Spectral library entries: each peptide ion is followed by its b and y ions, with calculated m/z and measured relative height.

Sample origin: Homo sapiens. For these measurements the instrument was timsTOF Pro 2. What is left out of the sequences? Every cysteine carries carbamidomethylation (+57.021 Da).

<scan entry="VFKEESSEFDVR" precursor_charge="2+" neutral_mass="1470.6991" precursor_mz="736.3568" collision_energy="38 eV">
<mass>274.187 665.325 720.356 752.357 839.389 968.432 1097.475</mass>
<rel_int>100 91 72 72 54 41 48</rel_int>
<label>"y2" "y5" "b6" "y6" "y7" "y8" "y9"</label>
</scan>

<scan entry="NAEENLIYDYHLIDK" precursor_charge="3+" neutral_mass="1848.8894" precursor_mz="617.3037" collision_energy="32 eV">
<mass>262.140 315.130 375.224 444.173 488.308 533.764 558.215 590.306 625.367 646.848 671.299 703.869 768.391 788.430 832.912 903.457 1066.520 1179.604</mass>
<rel_int>75 61 55 75 56 47 28 52 24 78 58 46 61 56 86 41 55 100</rel_int>
<label>"y2" "b3" "y3" "b4" "y4" "y8²⁺" "b5" "y9²⁺" "y5" "y10²⁺" "b6" "y11²⁺" "y12²⁺" "y6" "y13²⁺" "y7" "y8" "y9"</label>
</scan>

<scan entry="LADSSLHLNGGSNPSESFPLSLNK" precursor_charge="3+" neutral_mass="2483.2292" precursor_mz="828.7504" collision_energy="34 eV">
<mass>300.155 336.208 374.240 461.272 609.822 666.843 671.409 724.362 818.477 824.402 837.446 905.509 1034.552 1065.532 1152.564 1218.636</mass>
<rel_int>78 71 47 43 94 75 100 34 38 53 51 36 24 66 15 27</rel_int>
<label>"b3" "y6²⁺" "y3" "y4" "y11²⁺" "y12²⁺" "y6" "b7" "y7" "y16²⁺" "b8" "y8" "y9" "b11" "b12" "y11"</label>
</scan>

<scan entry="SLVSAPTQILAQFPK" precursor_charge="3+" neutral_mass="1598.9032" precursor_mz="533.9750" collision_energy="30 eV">
<mass>244.166 300.192 387.224 391.234 458.261 519.293 523.306 555.314 571.832 590.330 607.351 656.361 703.414 784.420 816.498 944.556 1045.604 1142.657</mass>
<rel_int>43 45 48 44 45 74 79 59 90 49 66 25 100 47 25 41 36 50</rel_int>
<label>"y2" "b3" "b4" "y3" "b5" "y4" "y9²⁺" "b6" "y10²⁺" "y5" "y11²⁺" "b7" "y6" "b8" "y7" "y8" "y9" "y10"</label>
</scan>

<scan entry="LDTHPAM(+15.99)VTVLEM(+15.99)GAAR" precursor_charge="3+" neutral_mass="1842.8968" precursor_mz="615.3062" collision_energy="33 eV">
<mass>374.215 382.192 391.679 441.213 491.737 521.250 564.278 650.293 735.852 763.377 764.363 782.350 862.445 881.419 982.466 1062.561 1081.535</mass>
<rel_int>64 76 85 53 74 69 45 73 100 53 56 64 43 50 32 33 27</rel_int>
<label>"y4" "y7²⁺" "b7²⁺" "b8²⁺" "b9²⁺" "y5" "b5" "y6" "b13²⁺" "y7" "b14²⁺" "b7" "y8" "b8" "b9" "y10" "b10"</label>
</scan>

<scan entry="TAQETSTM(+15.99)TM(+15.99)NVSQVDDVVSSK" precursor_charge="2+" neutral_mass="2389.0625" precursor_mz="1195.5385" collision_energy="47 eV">
<mass>321.177 420.245 519.314 531.241 634.341 749.368 848.436 866.356 967.404 1063.527 1228.482 1327.550</mass>
<rel_int>100 71 72 51 65 67 85 85 62 49 36 64</rel_int>
<label>"y3" "y4" "y5" "b5" "y6" "y7" "y8" "b8" "b9" "y10" "b11" "b12"</label>
</scan>

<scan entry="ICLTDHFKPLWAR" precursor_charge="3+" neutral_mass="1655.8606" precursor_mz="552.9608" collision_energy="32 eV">
<mass>274.122 432.235 508.255 527.801 635.838 642.372 692.380 740.340 770.467 772.396 917.536 1054.594 1169.621</mass>
<rel_int>30 38 60 81 52 100 94 31 51 80 31 54 44</rel_int>
<label>"b2" "y3" "b8²⁺" "y8²⁺" "y10²⁺" "y5" "y11²⁺" "b6" "y6" "y12²⁺" "y7" "y8" "y9"</label>
</scan>

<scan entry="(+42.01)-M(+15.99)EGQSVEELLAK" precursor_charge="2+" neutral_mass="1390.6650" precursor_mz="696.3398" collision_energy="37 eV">
<mass>331.234 504.176 573.361 702.403 801.472 888.504 1016.562 1073.584 1202.626</mass>
<rel_int>51 100 14 67 46 54 47 67 42</rel_int>
<label>"y3" "b4" "y5" "y6" "y7" "y8" "y9" "y10" "y11"</label>
</scan>

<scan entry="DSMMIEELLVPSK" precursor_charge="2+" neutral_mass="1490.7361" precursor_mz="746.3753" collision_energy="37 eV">
<mass>331.198 430.266 465.147 543.350 578.231 656.434 785.477 836.316 914.519 949.401 1027.603 1158.644 1161.553</mass>
<rel_int>100 70 32 41 62 65 49 29 76 68 38 45 26</rel_int>
<label>"y3" "y4" "b4" "y5" "b5" "y6" "y7" "b7" "y8" "b8" "y9" "y10" "b10"</label>
</scan>

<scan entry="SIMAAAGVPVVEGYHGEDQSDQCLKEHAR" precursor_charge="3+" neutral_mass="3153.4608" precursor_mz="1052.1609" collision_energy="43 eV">
<mass>332.164 383.215 403.201 545.275 602.297 701.365 798.418 1041.526 1079.964 1227.559 1305.604</mass>
<rel_int>90 100 100 87 71 98 100 89 91 97 88</rel_int>
<label>"b3" "y3" "b4" "b6" "b7" "b8" "b9" "y8" "y18²⁺" "y21²⁺" "y23²⁺"</label>
</scan>

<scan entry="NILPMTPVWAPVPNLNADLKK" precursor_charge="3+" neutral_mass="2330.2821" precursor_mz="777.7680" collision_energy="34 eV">
<mass>228.134 341.218 506.793 569.312 733.412 831.472 996.043 1052.560</mass>
<rel_int>96 68 97 50 100 74 96 37</rel_int>
<label>"b2" "b3" "y9²⁺" "b5" "y13²⁺" "y15²⁺" "y18²⁺" "b9"</label>
</scan>

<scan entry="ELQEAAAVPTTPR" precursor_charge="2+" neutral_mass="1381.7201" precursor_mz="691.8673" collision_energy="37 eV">
<mass>272.172 371.193 373.219 474.267 500.235 571.272 571.320 642.309 670.388 713.346 741.425 812.415 812.462 883.500 1012.542 1140.601</mass>
<rel_int>22 22 13 9 26 19 100 11 29 21 33 7 37 25 24 11</rel_int>
<label>"y2" "b3" "y3" "y4" "b4" "b5" "y5" "b6" "y6" "b7" "y7" "b8" "y8" "y9" "y10" "y11"</label>
</scan>

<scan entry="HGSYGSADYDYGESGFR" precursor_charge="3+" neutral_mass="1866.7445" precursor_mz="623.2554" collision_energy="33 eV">
<mass>388.154 445.183 466.241 502.204 589.237 595.283 652.305 660.274 712.292 775.301 815.368 930.395 1053.391 1093.458</mass>
<rel_int>39 26 37 51 29 45 82 100 53 40 30 26 49 22</rel_int>
<label>"b8²⁺" "b4" "y4" "b5" "b6" "y5" "y6" "b7" "y13²⁺" "b8" "y7" "y8" "b10" "y9"</label>
</scan>